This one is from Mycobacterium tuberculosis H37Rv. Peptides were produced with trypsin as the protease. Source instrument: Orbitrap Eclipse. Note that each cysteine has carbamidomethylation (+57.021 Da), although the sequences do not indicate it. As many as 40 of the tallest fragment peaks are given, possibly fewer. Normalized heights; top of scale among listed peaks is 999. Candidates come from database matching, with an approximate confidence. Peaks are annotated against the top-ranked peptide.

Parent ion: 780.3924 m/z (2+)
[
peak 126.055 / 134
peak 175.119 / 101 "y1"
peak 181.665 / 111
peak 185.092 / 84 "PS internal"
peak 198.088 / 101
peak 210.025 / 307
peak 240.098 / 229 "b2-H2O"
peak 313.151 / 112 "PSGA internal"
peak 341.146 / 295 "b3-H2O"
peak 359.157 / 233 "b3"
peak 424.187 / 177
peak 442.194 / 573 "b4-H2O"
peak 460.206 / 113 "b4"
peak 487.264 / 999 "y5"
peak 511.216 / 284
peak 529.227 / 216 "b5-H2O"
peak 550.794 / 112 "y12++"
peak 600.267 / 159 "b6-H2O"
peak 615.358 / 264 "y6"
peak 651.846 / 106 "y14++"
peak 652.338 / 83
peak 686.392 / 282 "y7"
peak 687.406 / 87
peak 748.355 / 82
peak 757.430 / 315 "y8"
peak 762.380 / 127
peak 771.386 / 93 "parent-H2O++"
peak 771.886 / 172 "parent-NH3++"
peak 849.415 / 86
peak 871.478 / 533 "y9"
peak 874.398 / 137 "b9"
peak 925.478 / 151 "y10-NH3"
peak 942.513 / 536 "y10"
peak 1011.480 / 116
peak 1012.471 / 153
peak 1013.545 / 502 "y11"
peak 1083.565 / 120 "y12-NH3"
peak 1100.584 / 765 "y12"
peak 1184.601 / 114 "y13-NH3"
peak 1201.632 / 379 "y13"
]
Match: [+42.0106]-TNTTSAANAAKPSGAR
Confidence: 99%
Calculated monoisotopic mass: 1558.7699 Da; Mass error: +0.2 ppm; Matched intensity: 81%; Cleavages seen: 11 of 15; Measured neutral mass: 1558.770 Da; Order not fixed by the main ion series: T1-N2, P12-A15